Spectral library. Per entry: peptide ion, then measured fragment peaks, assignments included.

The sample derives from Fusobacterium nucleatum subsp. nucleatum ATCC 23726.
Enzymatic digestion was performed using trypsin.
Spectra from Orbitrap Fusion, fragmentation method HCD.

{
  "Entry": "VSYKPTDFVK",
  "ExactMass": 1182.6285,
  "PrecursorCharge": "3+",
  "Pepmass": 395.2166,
  "mz_array": [120.08,129.10,129.12,130.09,136.08,147.11,159.11,171.11,173.45,178.09,187.11,199.11,219.15,223.11,223.16,244.17,246.18,247.14,263.10,292.16,296.12,314.14,364.15,393.25,433.21,442.23,461.20,508.28,532.28,560.27,561.29,589.30,591.31,609.33,619.30,688.37,692.32,706.38,706.66,834.47],
  "intensity_array": [11,100,3,11,13,15,8,3,6,3,2,4,3,38,2,2,6,2,4,5,7,28,4,8,20,3,28,6,8,9,3,4,2,5,2,5,3,36,2,5],
  "label": ["imm(F)","y1-18","","y1-17","imm(Y)","y1","a2","","","","b2","","","","","","y2","","","","internal PTD-18","internal PTD","internal TDF","y3","","internal KPTD","internal PTDF","y4","","internal PTDFV","","","y5-18","y5","","y6-18","","y6","","y7"]
}
Assignment confidence: very strong

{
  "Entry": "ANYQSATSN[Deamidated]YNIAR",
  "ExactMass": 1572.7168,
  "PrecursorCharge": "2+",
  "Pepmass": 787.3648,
  "mz_array": [136.08,141.07,147.11,147.14,158.09,169.06,173.42,173.46,175.12,181.10,186.09,216.10,240.13,246.16,261.16,278.12,292.13,301.15,304.13,332.12,349.15,366.18,473.29,604.80,636.35,665.34,723.48,734.35,751.37,838.40,939.45,1010.49,1079.50,1080.52,1097.52,1099.51,1208.56,1209.55,1225.61],
  "intensity_array": [55,6,8,5,6,11,45,50,21,15,72,7,9,17,7,11,30,6,14,8,26,7,12,10,100,8,13,10,25,43,44,40,9,12,82,12,19,8,14],
  "label": ["imm(Y)","","","","a2","b2-17","","","y1","","b2","","","y2","","","internal YQ","","","b3-17","b3","","y4","","y5","","","y6-17","y6","y7","y8","y9","y10-18","","y10","","y11-17","",""]
}
Assignment confidence: very strong

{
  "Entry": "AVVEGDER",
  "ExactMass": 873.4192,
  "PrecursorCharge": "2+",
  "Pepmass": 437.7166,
  "mz_array": [98.06,102.06,110.07,116.07,120.08,129.10,130.09,136.08,143.08,143.12,147.11,158.09,161.09,171.11,171.15,173.42,173.46,175.12,191.12,201.12,229.12,237.12,245.13,252.10,275.21,287.14,304.16,371.24,410.24,426.24,468.24,476.21,554.34,581.27,587.25,588.24,605.25,669.36,704.32,798.40],
  "intensity_array": [9,7,10,18,20,45,14,12,9,100,18,5,6,46,6,8,20,33,5,12,9,12,7,4,7,5,96,7,6,8,9,34,5,5,11,5,52,5,60,5],
  "label": ["","imm(E)","","","","","","","","a2","","y1-17","","b2","","","","y1","","internal VE-28","internal VE","","","","","","y2","","","","","y4","","","y5-18","","y5","","y6",""]
}
Assignment confidence: very strong